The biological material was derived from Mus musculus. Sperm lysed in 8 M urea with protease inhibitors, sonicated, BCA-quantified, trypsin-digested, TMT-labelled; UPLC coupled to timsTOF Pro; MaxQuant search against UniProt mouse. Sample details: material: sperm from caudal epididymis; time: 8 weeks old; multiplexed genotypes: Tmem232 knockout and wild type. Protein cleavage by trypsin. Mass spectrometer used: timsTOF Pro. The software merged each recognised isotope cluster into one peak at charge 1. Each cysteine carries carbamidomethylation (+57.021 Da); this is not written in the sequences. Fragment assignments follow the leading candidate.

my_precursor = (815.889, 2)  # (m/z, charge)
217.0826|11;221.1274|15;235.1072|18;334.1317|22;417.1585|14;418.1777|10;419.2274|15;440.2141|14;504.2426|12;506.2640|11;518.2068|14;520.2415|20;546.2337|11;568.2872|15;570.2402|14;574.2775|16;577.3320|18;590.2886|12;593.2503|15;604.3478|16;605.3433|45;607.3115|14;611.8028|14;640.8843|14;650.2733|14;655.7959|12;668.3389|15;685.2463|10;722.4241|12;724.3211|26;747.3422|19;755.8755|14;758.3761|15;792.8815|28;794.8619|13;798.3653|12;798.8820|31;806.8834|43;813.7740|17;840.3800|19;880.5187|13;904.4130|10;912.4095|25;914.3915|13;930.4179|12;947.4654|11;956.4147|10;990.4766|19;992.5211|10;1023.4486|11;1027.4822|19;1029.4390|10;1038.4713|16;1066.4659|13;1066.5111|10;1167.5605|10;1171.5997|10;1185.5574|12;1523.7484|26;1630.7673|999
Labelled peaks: 604.3478: y6 | 806.8834: parent-H2O²⁺ | 912.4095: b9 | 990.4766: y10 | 1630.7673: parent
Proposed peptide: FASEIAGVDDLGTTGR with a sodium ion in place of a proton (+21.982 Da); the site is not settled
Reliability: 0.40
Other possibilities: something unlisted (prob. 0.60)